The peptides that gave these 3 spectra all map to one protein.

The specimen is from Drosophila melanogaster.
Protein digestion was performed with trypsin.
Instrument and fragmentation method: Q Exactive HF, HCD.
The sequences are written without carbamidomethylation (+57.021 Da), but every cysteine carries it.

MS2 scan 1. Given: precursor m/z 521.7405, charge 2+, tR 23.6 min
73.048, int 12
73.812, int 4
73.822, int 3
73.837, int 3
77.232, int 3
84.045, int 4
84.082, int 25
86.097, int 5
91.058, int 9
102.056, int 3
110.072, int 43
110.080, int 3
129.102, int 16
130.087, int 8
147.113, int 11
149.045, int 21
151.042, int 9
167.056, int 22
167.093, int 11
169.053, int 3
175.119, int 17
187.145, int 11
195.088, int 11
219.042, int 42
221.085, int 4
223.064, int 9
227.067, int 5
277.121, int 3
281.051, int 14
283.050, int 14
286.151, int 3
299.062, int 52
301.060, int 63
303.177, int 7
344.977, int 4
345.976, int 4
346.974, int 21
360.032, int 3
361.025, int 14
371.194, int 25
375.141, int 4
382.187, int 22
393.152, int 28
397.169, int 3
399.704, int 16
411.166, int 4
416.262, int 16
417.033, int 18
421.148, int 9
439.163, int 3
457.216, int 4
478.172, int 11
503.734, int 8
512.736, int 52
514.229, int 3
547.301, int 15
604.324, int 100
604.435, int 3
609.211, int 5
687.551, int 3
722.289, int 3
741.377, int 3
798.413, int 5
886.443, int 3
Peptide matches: {"EDGHGMIQR": 0.99}
Assignments:
73.048, int 12 = ?
73.812, int 4 = ?
73.822, int 3 = ?
73.837, int 3 = ?
77.232, int 3 = ?
84.045, int 4 = E-H2O immonium
84.082, int 25 = ?
86.097, int 5 = L/I immonium
91.058, int 9 = ?
102.056, int 3 = a1
110.072, int 43 = H immonium
110.080, int 3 = ?
129.102, int 16 = ?
130.087, int 8 = ?
147.113, int 11 = ?
149.045, int 21 = ?
151.042, int 9 = ?
167.056, int 22 = ?
167.093, int 11 = ?
169.053, int 3 = ?
175.119, int 17 = y1
187.145, int 11 = ?
195.088, int 11 = ?
219.042, int 42 = ?
221.085, int 4 = ?
223.064, int 9 = ?
227.067, int 5 = b2-H2O
277.121, int 3 = ?
281.051, int 14 = ?
283.050, int 14 = ?
286.151, int 3 = y2-NH3
299.062, int 52 = ?
301.060, int 63 = ?
303.177, int 7 = y2
344.977, int 4 = ?
345.976, int 4 = ?
346.974, int 21 = ?
360.032, int 3 = ?
361.025, int 14 = ?
371.194, int 25 = y6²⁺
375.141, int 4 = ?
382.187, int 22 = ?
393.152, int 28 = ?
397.169, int 3 = ?
399.704, int 16 = y7²⁺
411.166, int 4 = ?
416.262, int 16 = y3
417.033, int 18 = ?
421.148, int 9 = b4-H2O
439.163, int 3 = b4
457.216, int 4 = y8²⁺
478.172, int 11 = b5-H2O
503.734, int 8 = ?
512.736, int 52 = precursor-H2O²⁺
514.229, int 3 = ?
547.301, int 15 = y4
604.324, int 100 = y5
604.435, int 3 = ?
609.211, int 5 = b6-H2O
687.551, int 3 = ?
722.289, int 3 = b7-H2O
741.377, int 3 = y6
798.413, int 5 = y7
886.443, int 3 = ?

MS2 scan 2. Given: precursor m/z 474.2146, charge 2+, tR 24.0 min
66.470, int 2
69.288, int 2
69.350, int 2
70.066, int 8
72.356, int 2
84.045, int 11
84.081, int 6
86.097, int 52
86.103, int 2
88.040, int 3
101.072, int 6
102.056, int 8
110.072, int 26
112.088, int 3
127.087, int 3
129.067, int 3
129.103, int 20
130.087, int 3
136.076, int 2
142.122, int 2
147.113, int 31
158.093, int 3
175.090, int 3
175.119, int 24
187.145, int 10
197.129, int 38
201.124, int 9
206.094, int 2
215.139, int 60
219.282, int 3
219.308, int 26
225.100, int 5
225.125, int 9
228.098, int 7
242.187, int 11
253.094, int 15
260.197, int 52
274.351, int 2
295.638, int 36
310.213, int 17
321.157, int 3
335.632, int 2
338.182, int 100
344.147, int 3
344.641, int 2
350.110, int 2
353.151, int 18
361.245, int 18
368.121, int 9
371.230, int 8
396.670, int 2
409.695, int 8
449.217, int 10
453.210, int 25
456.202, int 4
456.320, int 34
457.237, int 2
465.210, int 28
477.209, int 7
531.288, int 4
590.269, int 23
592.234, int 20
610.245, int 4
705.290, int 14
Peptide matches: {"ELDHDYR": 0.99}
Assignments:
66.470, int 2 = ?
69.288, int 2 = ?
69.350, int 2 = ?
70.066, int 8 = ?
72.356, int 2 = ?
84.045, int 11 = E-H2O immonium
84.081, int 6 = ?
86.097, int 52 = L/I immonium
86.103, int 2 = ?
88.040, int 3 = D immonium
101.072, int 6 = ?
102.056, int 8 = a1
110.072, int 26 = H immonium
112.088, int 3 = R-NH3 immonium
127.087, int 3 = ?
129.067, int 3 = ?
129.103, int 20 = ?
130.087, int 3 = ?
136.076, int 2 = Y immonium
142.122, int 2 = ?
147.113, int 31 = ?
158.093, int 3 = y1-NH3
175.090, int 3 = ?
175.119, int 24 = y1
187.145, int 10 = ?
197.129, int 38 = ?
201.124, int 9 = ?
206.094, int 2 = ?
215.139, int 60 = a2
219.282, int 3 = ?
219.308, int 26 = ?
225.100, int 5 = int DH-CO
225.125, int 9 = b2-H2O
228.098, int 7 = ?
242.187, int 11 = ?
253.094, int 15 = int DH
260.197, int 52 = ?
274.351, int 2 = ?
295.638, int 36 = y4²⁺
310.213, int 17 = ?
321.157, int 3 = y2-NH3
335.632, int 2 = ?
338.182, int 100 = y2
344.147, int 3 = y5-H2O²⁺
344.641, int 2 = y5-NH3²⁺
350.110, int 2 = ?
353.151, int 18 = y5²⁺
361.245, int 18 = ?
368.121, int 9 = int DHD
371.230, int 8 = ?
396.670, int 2 = ?
409.695, int 8 = y6²⁺
449.217, int 10 = ?
453.210, int 25 = y3
456.202, int 4 = ?
456.320, int 34 = ?
457.237, int 2 = ?
465.210, int 28 = precursor-H2O²⁺
477.209, int 7 = b4-H2O
531.288, int 4 = ?
590.269, int 23 = y4
592.234, int 20 = b5-H2O
610.245, int 4 = b5
705.290, int 14 = y5

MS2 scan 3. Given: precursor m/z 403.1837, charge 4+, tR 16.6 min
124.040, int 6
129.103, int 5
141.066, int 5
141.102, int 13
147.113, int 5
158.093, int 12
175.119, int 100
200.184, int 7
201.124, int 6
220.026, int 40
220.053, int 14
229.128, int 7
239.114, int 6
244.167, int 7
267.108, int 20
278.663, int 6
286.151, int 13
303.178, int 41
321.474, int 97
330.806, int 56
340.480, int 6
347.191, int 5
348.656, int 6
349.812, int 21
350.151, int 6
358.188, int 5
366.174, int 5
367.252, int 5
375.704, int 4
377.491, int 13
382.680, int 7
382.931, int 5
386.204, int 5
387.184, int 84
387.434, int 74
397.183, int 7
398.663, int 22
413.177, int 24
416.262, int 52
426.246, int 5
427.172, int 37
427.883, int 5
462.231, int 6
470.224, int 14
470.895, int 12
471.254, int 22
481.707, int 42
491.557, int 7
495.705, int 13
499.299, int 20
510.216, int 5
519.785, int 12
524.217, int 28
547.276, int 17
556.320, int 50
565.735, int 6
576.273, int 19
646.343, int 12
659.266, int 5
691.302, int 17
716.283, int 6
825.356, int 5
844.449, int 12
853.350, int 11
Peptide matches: {"HEEREDGHGM[Oxidation]IQR": 0.99}
Assignments:
124.040, int 6 = ?
129.103, int 5 = ?
141.066, int 5 = ?
141.102, int 13 = ?
147.113, int 5 = ?
158.093, int 12 = y1-NH3
175.119, int 100 = y1
200.184, int 7 = ?
201.124, int 6 = ?
220.026, int 40 = ?
220.053, int 14 = ?
229.128, int 7 = ?
239.114, int 6 = a2
244.167, int 7 = ?
267.108, int 20 = b2
278.663, int 6 = ?
286.151, int 13 = y2-NH3
303.178, int 41 = y2
321.474, int 97 = ?
330.806, int 56 = b8³⁺
340.480, int 6 = ?
347.191, int 5 = ?
348.656, int 6 = ?
349.812, int 21 = b9³⁺
350.151, int 6 = ?
358.188, int 5 = ?
366.174, int 5 = ?
367.252, int 5 = ?
375.704, int 4 = ?
377.491, int 13 = ?
382.680, int 7 = ?
382.931, int 5 = ?
386.204, int 5 = ?
387.184, int 84 = precursor-CH4SO⁴⁺
387.434, int 74 = precursor-CH4SO⁴⁺ 13C
397.183, int 7 = ?
398.663, int 22 = b6²⁺
413.177, int 24 = ?
416.262, int 52 = y3
426.246, int 5 = ?
427.172, int 37 = b7²⁺
427.883, int 5 = ?
462.231, int 6 = ?
470.224, int 14 = ?
470.895, int 12 = ?
471.254, int 22 = ?
481.707, int 42 = ?
491.557, int 7 = y12³⁺
495.705, int 13 = b8²⁺
499.299, int 20 = y4-CH4SO
510.216, int 5 = ?
519.785, int 12 = ?
524.217, int 28 = b9²⁺
547.276, int 17 = ?
556.320, int 50 = y5-CH4SO
565.735, int 6 = ?
576.273, int 19 = ?
646.343, int 12 = ?
659.266, int 5 = ?
691.302, int 17 = ?
716.283, int 6 = ?
825.356, int 5 = ?
844.449, int 12 = ?
853.350, int 11 = b7

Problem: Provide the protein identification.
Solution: Heat shock protein 27 (Hsp27, P02518).

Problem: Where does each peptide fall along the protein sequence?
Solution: ELDHDYR (12-18), HEEREDGHGMIQR (119-131), EDGHGMIQR (123-131).

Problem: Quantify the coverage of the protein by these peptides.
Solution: The peptides include 20 of the 213 residues of the protein (9%).